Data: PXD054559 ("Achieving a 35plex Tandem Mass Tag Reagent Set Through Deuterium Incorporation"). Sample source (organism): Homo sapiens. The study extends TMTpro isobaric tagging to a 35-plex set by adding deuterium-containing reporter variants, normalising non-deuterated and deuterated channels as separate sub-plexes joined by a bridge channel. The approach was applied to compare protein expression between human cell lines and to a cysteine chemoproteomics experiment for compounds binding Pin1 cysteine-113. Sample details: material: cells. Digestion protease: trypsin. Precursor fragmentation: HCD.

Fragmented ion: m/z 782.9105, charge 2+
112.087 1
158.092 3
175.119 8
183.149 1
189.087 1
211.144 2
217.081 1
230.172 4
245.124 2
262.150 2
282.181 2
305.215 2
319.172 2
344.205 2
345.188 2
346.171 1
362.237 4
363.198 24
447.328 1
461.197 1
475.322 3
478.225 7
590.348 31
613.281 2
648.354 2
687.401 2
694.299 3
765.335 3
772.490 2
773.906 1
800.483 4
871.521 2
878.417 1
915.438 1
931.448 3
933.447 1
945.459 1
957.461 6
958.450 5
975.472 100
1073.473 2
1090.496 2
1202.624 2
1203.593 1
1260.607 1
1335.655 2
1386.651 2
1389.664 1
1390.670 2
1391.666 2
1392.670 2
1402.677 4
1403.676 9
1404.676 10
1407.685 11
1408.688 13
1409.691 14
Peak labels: [(175.12, "y1 +R"), (262.15, "y2 +S"), (363.20, "y3 +T"), (478.23, "y4 +D"), (694.30, "y6 +SE"), (765.34, "y7 +A"), (878.42, "y8 +L"), (975.47, "y9 +P"), (1090.50, "y10 +D"), (1203.59, "y11 +L"), (362.24, "b1 +(tmtpro)-G"), (475.32, "b2 +L"), (590.35, "b3 +D"), (687.40, "b4 +P"), (800.48, "b5 +L"), (871.52, "b6 +A"), (1202.62, "b9 +SED"), (158.09, "y1-NH3"), (245.12, "y2-NH3"), (345.19, "y3-H2O"), (346.17, "y3-NH3"), (461.20, "y4-NH3"), (957.46, "y9-H2O"), (958.45, "y9-NH3"), (1073.47, "y10-NH3"), (447.33, "a2"), (772.49, "a5"), (773.91, "p-H2O^2+"), (183.15, "internal-PL-CO"), (189.09, "internal-TS"), (211.14, "internal-PL"), (217.08, "internal-SE"), (282.18, "internal-PLA"), (613.28, "internal-PLASED"), (112.09, "immonium R-NH3"), (305.22, "tag ion")]
Likeliest peptide: (tmtpro)-GLDPLASEDTSR (prob. 99%)
Modifications: a TMTpro tag on the N-terminus | Chemical formula: C59[13C]7H110N16[15N]2O25 | Precursor mass error: -0.0 ppm | Bonds covered: 10 of 11 | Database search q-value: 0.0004 | From protein: Outer kinetochore KNL1 complex subunit ZWINT (ZWINT, O95229) | Residues: 75-86 | Protein's organism: Homo sapiens | Precursor neutral mass: 1563.806 Da